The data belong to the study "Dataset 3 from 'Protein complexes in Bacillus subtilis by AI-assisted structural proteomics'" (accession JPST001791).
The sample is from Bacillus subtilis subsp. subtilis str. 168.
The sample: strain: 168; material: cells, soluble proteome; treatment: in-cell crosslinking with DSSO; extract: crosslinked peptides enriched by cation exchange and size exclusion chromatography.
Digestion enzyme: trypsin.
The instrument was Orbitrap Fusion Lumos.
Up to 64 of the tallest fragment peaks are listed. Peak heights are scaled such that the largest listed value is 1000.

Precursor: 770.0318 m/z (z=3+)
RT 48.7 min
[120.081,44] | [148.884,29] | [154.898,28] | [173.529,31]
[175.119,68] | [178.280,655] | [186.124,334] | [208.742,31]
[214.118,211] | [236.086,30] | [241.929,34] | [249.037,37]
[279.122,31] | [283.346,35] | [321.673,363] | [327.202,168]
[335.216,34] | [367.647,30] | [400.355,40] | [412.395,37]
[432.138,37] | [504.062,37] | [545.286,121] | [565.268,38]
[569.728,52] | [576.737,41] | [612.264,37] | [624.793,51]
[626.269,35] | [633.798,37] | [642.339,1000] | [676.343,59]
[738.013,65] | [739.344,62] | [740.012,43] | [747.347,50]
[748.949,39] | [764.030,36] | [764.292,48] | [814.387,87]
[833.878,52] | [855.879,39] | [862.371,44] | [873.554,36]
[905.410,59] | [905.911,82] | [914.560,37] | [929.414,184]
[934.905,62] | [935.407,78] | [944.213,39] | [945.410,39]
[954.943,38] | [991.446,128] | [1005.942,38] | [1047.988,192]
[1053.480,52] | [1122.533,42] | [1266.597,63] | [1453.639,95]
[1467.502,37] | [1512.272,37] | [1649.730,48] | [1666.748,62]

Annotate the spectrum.
y6+ (642.339), y6++ (321.673), a2+ (186.124), b2+ (214.118), y20++ (1047.988), y9+ (929.414), b3+ (327.202), y19++ (991.446), y5+ (545.286), y15-H2O+ (1453.639), y8+ (814.387), y18++ M+1 (935.407), y1+ (175.119), b12+ (1266.597), b16+ (1666.748), y18++ (934.905), b16++ (833.878), b12-H2O++ (624.793), b16-NH3+ (1649.730), b10+ (1122.533), y11++ (565.268), b12++ (633.798), parent-H2O+++ (764.030)

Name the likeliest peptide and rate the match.
NVLIEMHGNNGSIDGDPPAAMR
Conf.: 99%